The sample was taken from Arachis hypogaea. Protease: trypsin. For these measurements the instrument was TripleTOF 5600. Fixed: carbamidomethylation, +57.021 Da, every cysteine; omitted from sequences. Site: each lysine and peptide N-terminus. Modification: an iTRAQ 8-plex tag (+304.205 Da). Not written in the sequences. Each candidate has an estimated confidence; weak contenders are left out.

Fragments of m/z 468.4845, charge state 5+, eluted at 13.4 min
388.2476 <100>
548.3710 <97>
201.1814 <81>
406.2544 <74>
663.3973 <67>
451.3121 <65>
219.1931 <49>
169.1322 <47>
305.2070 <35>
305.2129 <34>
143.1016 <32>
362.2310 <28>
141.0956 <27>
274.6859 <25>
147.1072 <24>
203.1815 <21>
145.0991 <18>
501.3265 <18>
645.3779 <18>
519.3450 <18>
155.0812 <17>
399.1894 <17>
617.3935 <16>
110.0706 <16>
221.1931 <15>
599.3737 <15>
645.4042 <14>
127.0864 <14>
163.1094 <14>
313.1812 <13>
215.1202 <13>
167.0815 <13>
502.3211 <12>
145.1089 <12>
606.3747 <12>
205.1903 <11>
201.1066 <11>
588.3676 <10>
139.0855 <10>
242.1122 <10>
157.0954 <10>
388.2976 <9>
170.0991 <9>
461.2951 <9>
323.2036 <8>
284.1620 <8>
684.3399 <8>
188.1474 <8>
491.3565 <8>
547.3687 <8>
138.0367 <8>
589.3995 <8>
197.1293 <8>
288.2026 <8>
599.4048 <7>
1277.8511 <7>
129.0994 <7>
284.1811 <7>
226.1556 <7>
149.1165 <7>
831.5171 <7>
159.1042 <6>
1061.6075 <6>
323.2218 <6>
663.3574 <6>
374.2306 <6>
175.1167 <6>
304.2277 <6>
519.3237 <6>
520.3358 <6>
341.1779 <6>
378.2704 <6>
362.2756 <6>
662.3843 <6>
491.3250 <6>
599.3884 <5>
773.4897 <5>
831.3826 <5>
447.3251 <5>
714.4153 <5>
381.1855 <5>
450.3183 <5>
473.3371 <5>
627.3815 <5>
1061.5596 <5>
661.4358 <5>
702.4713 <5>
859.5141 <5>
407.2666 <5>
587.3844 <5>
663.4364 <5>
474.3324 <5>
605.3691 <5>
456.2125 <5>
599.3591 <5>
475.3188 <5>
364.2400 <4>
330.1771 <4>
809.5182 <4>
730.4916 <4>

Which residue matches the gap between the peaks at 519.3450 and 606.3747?
A difference of 87.0297 is observed; it matches serine (S), residue mass 87.0320.

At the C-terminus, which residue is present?
K = lysine.

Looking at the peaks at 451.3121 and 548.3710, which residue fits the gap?
They sit 97.0589 apart, and that matches proline (P) (residue mass 97.0528).

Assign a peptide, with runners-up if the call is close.
TISGPVSDPSKLPK (0.99)

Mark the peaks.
{"int. SGP": 242.11, "y2²⁺": 274.69, "cleaved tag": 305.21, "int. SGPV": 341.18, "a1": 378.27, "b1": 406.25, "y1": 451.31, "a2": 491.36, "b2-H2O": 501.33, "b2": 519.35, "y2": 548.37, "b3-H2O": 588.37, "b3": 606.37, "int. PSK": 617.39, "b4-H2O": 645.38, "b4": 663.40, "a6": 831.52, "b6": 859.51, "b8": 1061.56, "y6": 1277.85}

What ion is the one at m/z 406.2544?
The peak at m/z 406.2544 is the ion b1, which here means the first residue (T), charge 1+.

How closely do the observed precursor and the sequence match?
The calculated m/z equals 468.4880; accordingly, the error equals -7.5 ppm.

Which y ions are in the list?
y1, y2 and y6.